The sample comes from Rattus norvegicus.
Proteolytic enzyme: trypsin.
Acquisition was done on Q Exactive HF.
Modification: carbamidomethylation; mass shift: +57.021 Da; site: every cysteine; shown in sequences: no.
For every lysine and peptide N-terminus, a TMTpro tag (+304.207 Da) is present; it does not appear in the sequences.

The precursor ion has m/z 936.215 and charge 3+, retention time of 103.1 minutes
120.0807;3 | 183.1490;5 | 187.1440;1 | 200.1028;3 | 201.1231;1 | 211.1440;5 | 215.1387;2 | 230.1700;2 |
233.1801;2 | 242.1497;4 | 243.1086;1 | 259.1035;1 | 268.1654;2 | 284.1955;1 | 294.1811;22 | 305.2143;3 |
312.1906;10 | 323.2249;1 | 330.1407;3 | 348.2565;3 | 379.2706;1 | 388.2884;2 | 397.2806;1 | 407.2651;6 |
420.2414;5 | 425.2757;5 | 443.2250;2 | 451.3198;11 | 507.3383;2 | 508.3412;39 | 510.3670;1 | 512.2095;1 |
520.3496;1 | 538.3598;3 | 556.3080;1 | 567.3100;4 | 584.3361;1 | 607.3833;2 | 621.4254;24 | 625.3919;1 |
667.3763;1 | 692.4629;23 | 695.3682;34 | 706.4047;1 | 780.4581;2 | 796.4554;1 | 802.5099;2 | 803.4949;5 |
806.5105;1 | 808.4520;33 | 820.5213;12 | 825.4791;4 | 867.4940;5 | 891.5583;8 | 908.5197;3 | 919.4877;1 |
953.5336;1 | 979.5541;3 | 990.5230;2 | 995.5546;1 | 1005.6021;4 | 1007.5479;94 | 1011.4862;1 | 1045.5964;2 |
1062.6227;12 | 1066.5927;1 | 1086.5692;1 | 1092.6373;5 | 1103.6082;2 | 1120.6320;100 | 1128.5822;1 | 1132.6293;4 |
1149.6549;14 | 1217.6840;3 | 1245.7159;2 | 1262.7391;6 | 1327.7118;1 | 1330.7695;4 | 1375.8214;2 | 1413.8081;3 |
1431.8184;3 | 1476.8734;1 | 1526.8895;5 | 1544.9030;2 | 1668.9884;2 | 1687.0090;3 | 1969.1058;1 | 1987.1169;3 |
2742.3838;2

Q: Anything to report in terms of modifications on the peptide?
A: No modifications to list.

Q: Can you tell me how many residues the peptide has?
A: 21 residues.

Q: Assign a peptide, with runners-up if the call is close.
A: DFQLQALPLTLLSGNAQALGK - confident, 99%

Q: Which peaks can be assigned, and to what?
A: 451.3198 (y1+) | 508.3412 (y2+) | 621.4254 (y3+) | 692.4629 (y4+) | 820.5213 (y5+) | 891.5583 (y6+) | 1005.6021 (y7+) | 1062.6227 (y8+) | 1149.6549 (y9+) | 1262.7391 (y10+) | 1375.8214 (y11+) | 1476.8734 (y12+) | 1687.0090 (y14+) | 420.2414 (b1+) | 567.3100 (b2+) | 695.3682 (b3+) | 808.4520 (b4+) | 1007.5479 (b6+) | 1120.6320 (b7+) | 1217.6840 (b8+) | 1330.7695 (b9+) | 1431.8184 (b10+) | 1544.9030 (b11+) | 1987.1169 (b16+) | 803.4949 (y5-NH3+) | 1045.5964 (y8-NH3+) | 1132.6293 (y9-NH3+) | 1245.7159 (y10-NH3+) | 1668.9884 (y14-H2O+) | 919.4877 (b5-NH3+) | 990.5230 (b6-NH3+) | 1103.6082 (b7-NH3+) | 1413.8081 (b10-H2O+) | 1526.8895 (b11-H2O+) | 1969.1058 (b16-H2O+) | 667.3763 (a3+) | 780.4581 (a4+) | 979.5541 (a6+) | 1092.6373 (a7+) | 183.1490 (int. LP-CO) | 187.1440 (int. LT-CO) | 200.1028 (int. QA) | 201.1231 (int. LS) | 211.1440 (int. LP) | 215.1387 (int. LT) | 242.1497 (int. QL) | 243.1086 (int. GNA) | 259.1035 (int. SGN) | 294.1811 (int. PLT-H2O) | 312.1906 (int. PLT) | 330.1407 (int. SGNA) | 425.2757 (int. LPLT) | 538.3598 (int. PLTLL) | 625.3919 (int. PLTLLS) | 120.0807 (imm. F) | 305.2143 (whole tag)

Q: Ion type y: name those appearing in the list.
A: y1, y2, y3, y4, y5, y6, y7, y8, y9, y10, y11, y12 and y14.

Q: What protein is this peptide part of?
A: Diacylglycerol kinase theta (Dgkq, D3ZEY4), residues 340 to 360 (other genes whose proteins hold it: 1).

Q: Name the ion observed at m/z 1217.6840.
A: Identity of m/z 1217.6840: b8+ - the first 8 residues (DFQLQALP), charge 1+.